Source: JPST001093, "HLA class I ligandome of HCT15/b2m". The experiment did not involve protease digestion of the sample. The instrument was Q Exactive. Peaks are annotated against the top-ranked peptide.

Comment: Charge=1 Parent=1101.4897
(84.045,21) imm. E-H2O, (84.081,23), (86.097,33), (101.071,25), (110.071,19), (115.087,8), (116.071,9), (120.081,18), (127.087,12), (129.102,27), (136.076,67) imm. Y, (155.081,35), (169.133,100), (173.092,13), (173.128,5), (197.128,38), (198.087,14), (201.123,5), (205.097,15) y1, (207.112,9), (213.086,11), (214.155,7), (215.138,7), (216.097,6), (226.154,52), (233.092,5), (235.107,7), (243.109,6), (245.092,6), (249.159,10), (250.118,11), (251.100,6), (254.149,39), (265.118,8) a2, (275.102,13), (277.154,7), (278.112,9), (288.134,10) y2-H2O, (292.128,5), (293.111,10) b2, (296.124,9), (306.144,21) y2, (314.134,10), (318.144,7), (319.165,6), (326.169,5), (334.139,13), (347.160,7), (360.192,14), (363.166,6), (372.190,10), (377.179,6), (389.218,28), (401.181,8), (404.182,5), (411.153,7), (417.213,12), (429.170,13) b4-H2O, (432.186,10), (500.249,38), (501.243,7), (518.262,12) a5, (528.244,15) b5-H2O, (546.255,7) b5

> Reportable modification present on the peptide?
No.

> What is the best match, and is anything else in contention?
- EYGPVYSTW - 99%

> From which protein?
Sorting nexin-30 (SNX30, Q5VWJ9), residues 279 to 287.